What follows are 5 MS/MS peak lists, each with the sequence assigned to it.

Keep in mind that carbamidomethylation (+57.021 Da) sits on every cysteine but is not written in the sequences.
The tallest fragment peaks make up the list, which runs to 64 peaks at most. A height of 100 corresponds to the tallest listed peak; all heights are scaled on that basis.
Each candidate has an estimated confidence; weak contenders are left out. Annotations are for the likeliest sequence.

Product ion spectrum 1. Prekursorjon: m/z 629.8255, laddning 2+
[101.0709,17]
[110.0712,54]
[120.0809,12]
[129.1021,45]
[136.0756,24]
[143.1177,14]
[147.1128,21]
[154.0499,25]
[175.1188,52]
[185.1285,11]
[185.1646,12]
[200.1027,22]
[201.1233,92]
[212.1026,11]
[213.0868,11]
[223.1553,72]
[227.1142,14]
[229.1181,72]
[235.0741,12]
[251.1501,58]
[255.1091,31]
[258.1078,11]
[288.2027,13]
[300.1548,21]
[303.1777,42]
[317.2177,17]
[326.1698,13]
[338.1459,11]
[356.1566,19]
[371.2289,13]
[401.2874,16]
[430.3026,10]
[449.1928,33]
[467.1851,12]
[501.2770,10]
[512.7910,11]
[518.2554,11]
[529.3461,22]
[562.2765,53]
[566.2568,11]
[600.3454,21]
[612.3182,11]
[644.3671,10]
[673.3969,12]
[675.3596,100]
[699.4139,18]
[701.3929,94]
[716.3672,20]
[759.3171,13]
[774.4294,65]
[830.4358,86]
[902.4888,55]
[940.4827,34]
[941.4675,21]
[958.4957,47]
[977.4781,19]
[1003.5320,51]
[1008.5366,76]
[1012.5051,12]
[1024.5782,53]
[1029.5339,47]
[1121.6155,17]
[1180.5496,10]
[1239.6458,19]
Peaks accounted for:
175.1188	y1 +R
288.2027	y2 +I
401.2874	y3 +I
644.3671	y5 +NE
701.3929	y6 +G
830.4358	y7 +E
958.4957	y8 +Q
1029.5339	y9 +A
229.1181	b2 +DL
300.1548	b3 +A
940.4827	y8-H2O
941.4675	y8-NH3
1012.5051	y9-NH3
201.1233	a2
101.0709	imm(Q)
Candidate sequences:
  DLAQEGNEIIR selected as M+1: 0.90
Chemical formula: C52H88N16O20
Backbone bonds with an ion: 8 of 10

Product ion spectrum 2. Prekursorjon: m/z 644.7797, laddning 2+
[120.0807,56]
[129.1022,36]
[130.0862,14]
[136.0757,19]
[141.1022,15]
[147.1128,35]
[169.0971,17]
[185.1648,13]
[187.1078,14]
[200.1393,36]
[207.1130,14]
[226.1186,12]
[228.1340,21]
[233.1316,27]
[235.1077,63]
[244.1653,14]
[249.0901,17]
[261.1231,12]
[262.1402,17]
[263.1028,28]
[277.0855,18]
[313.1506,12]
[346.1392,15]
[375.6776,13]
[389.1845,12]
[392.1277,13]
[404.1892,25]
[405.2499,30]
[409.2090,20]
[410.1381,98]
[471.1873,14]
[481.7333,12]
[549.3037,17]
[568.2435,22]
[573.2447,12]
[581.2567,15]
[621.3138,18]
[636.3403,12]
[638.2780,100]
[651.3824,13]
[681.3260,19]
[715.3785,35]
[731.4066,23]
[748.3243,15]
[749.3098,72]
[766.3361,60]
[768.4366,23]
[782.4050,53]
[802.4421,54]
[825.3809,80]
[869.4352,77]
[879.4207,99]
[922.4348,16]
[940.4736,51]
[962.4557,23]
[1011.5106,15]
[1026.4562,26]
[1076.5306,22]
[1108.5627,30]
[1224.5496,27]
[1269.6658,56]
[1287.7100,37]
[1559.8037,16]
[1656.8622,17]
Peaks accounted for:
147.1128	y1 +K
262.1402	y2 +D
409.2090	y3 +F
581.2567	y5 +GD
638.2780	y6 +G
766.3361	y7 +Q
879.4207	y8 +I
1026.4562	y9 +M[Oxidation]
263.1028	b2 +DF
410.1381	b3 +M[Oxidation]
129.1022	y1-H2O
130.0862	y1-NH3
748.3243	y7-H2O
749.3098	y7-NH3
962.4557	y9-CH4SO
346.1392	b3-CH4SO
392.1277	b3-H2O
235.1077	a2
389.1845	internal M[Oxidation]IQ
120.0807	imm(F)
Candidate sequences:
  DFM[Oxidation]IQGGDFDK: 0.99
Chemical formula: C56H81N13O20S
Backbone bonds with an ion: 8 of 10

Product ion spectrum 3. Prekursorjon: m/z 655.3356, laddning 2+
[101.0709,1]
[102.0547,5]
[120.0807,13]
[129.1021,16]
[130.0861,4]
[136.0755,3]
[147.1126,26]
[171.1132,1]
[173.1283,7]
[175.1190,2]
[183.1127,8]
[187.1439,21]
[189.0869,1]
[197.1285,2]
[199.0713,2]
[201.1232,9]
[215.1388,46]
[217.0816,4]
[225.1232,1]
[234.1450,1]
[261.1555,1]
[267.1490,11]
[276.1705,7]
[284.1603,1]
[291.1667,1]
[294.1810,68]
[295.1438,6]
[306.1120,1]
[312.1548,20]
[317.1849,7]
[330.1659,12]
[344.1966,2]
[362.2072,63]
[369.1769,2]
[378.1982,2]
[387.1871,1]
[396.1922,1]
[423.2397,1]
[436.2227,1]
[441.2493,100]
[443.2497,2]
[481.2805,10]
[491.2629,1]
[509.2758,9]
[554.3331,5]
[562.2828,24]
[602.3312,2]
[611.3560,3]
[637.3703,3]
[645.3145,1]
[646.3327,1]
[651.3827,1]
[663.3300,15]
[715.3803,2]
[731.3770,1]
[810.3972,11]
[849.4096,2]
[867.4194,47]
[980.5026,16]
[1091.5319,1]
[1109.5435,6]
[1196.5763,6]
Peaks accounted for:
147.1126	y1 +K
234.1450	y2 +S
291.1667	y3 +G
378.1982	y4 +S
562.2828	y6 +PS
663.3300	y7 +T
810.3972	y8 +F
867.4194	y9 +G
980.5026	y10 +L
1109.5435	y11 +E
1196.5763	y12 +S
201.1232	b2 +LS
330.1659	b3 +E
443.2497	b4 +L
129.1021	y1-H2O
130.0861	y1-NH3
645.3145	y7-H2O
849.4096	y9-H2O
1091.5319	y11-H2O
183.1127	b2-H2O
312.1548	b3-H2O
173.1283	a2
646.3327	prec-H2O²⁺
387.1871	internal SELG
102.0547	imm(E)
120.0807	imm(F)
Candidate sequences:
  LSELGFTPSSGSK: 0.99
Chemical formula: C57H92N14O21
Backbone bonds with an ion: 11 of 12

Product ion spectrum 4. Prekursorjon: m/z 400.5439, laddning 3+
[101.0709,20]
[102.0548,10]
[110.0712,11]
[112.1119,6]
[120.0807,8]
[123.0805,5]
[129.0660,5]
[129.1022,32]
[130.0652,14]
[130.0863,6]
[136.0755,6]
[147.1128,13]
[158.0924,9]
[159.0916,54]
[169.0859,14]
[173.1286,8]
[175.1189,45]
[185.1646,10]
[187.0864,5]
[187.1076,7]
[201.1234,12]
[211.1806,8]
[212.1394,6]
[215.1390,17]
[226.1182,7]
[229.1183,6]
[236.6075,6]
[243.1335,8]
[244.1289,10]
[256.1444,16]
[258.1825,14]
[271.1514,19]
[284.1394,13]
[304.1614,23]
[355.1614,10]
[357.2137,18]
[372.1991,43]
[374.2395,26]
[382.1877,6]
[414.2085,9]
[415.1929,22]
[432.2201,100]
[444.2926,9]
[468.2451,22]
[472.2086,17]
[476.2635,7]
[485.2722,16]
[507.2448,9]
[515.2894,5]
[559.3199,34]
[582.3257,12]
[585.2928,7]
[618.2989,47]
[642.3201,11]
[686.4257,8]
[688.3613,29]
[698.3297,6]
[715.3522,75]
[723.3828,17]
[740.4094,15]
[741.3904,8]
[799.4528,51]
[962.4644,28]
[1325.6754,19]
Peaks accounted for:
175.1189	y1 +R
304.1614	y2 +E
432.2201	y3 +Q
618.2989	y4 +W
715.3522	y5 +P
244.1289	b2 +KD
357.2137	b3 +I
485.2722	b4 +Q
582.3257	b5 +P
158.0924	y1-NH3
414.2085	y3-H2O
415.1929	y3-NH3
698.3297	y5-NH3
226.1182	b2-H2O
468.2451	b4-NH3
201.1234	internal DI-CO
229.1183	internal DI
256.1444	internal PW-CO
284.1394	internal PW
101.0709	imm(Q)
102.0548	imm(E)
159.0916	imm(W)
Candidate sequences:
  KDIQPWQER: 0.99
Chemical formula: C53H82N16O16
Backbone bonds with an ion: 7 of 8

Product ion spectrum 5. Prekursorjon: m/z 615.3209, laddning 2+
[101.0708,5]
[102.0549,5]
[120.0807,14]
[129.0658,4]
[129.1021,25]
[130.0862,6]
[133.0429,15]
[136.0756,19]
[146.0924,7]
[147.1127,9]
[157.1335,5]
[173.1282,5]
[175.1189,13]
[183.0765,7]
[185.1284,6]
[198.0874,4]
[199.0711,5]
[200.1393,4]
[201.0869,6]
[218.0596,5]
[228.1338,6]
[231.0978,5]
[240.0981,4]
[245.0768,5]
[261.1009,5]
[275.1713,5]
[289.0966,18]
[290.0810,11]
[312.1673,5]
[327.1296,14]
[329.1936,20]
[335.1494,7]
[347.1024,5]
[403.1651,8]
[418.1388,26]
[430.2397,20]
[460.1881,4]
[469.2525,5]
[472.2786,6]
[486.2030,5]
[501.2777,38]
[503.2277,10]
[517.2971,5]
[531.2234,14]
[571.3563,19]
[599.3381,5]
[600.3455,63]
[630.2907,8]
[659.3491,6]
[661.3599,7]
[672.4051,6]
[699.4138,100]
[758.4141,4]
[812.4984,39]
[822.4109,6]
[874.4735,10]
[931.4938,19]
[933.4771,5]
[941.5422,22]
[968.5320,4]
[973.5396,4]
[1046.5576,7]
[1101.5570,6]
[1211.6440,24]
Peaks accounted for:
175.1189	y1 +R
329.1936	y3 +PG
430.2397	y4 +T
501.2777	y5 +A
600.3455	y6 +V
699.4138	y7 +V
812.4984	y8 +I
941.5422	y9 +E
129.0658	b2 +AG
289.0966	b3 +C
418.1388	b4 +E
531.2234	b5 +I
630.2907	b6 +V
312.1673	y3-NH3
101.0708	a2
261.1009	a3
503.2277	a5
218.0596	internal GC
290.0810	internal CE
347.1024	internal GCE
403.1651	internal CEI
460.1881	internal GCEI
102.0549	imm(E)
133.0429	imm(C(cam))
Candidate sequences:
  AGCEIVVATPGR: 0.99
Chemical formula: C51H88N16O17S
Backbone bonds with an ion: 9 of 11

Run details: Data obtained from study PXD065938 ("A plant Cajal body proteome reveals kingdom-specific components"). The biological source of the sample is Nicotiana benthamiana. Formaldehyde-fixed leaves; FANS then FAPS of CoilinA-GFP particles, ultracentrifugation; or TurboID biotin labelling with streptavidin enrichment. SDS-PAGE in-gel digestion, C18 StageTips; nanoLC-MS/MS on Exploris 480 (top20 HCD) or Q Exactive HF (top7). The digesting enzyme was trypsin. Note that fragments of known charge are reported as if singly charged.